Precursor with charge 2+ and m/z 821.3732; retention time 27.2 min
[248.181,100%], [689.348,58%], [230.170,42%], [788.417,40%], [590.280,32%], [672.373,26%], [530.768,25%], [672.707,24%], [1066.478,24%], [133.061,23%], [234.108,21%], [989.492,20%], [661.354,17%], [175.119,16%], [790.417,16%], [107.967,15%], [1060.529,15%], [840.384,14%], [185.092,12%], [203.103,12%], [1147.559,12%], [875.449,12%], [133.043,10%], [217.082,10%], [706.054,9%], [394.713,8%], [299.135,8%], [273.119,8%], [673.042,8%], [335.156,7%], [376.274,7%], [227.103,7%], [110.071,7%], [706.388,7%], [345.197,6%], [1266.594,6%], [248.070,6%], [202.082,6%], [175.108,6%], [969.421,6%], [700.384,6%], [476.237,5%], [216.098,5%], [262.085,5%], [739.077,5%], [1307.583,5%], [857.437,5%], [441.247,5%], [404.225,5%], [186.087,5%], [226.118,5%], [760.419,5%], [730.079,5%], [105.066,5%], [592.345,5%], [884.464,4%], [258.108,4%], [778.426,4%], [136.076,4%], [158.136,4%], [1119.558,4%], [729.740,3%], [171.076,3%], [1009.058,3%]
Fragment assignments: 133.043 [C(cam) immonium] | 133.061 [y1+] | 216.098 [y2-H2O+] | 217.082 [y2-NH3+] | 230.170 [tag ion] | 234.108 [y2+] | 273.119 [internal SNA] | 335.156 [y3+] | 345.197 [b1+] | 476.237 [b2+] | 590.280 [b3+] | 661.354 [a4+] | 689.348 [b4+] | 760.419 [a5+] | 788.417 [b5+] | 857.437 [b6-H2O+] | 875.449 [b6+] | 989.492 [b7+] | 1060.529 [b8+] | 1119.558 [a9+] | 1147.559 [b9+] | 1307.583 [b10+]
Possible peptides:
* [+229.1629]-DMNVVSNASC[+57.0215]TTN (0.99)
PTMs: a TMT 6/10/11-plex tag on the N-terminus and carbamidomethylation on C10; Formula: C61[13C]4H109N18[15N]O26S2; Calculated monoisotopic mass: 1640.7337 Da; Explained intensity: 45%; Bond coverage: 12 of 12; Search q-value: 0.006; Precursor neutral mass: 1640.732 Da; Residues whose order the peaks leave open: none

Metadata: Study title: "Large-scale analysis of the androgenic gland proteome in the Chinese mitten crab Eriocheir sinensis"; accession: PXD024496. The sample analysed here came from Eriocheir sinensis. Sample details: material: androgenic gland. The proteins were cleaved with trypsin. Fragmentation by HCD; spectra measured on Q Exactive HF.